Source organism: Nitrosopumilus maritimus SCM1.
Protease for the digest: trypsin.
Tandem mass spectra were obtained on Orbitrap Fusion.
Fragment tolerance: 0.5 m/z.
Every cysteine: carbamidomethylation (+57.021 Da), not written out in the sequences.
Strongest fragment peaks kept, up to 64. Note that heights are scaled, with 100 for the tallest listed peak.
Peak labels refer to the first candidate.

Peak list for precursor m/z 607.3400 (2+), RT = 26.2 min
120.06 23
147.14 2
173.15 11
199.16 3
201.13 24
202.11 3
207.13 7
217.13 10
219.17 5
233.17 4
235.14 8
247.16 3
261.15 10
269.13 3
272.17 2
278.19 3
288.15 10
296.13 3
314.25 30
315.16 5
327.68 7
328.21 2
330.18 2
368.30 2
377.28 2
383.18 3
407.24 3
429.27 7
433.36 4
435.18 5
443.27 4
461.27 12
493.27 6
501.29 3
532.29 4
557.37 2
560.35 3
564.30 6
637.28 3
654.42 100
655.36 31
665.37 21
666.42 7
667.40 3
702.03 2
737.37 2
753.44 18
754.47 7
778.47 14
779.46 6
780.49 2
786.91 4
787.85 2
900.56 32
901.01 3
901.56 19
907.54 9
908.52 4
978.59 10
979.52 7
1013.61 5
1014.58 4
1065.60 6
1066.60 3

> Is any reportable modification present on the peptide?
Negative.

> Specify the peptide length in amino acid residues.
11 amino acid residues.

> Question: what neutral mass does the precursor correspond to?
Taking the proton mass 1.00728 off the m/z and then multiplying by 2 gives 1212.665 Da.

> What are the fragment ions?
  272.17 y2 +PR
  557.37 y5 +GNN
  654.42 y6 +P
  327.68 y6²⁺
  753.44 y7 +V
  377.28 y7²⁺
  900.56 y8 +F
  1013.61 y9 +I
  201.13 b2 +SL
  314.25 b3 +I
  461.27 b4 +F
  560.35 b5 +V
  637.28 y6-NH3
  443.27 b4-H2O
  173.15 a2
  433.36 a4
  120.06 imm F
  655.36 y6 M+1
  754.47 y7 M+1

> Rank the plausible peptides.
1) SLIFVPGNNPR | firm

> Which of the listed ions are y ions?
y2, y5, y6, y7, y8 and y9.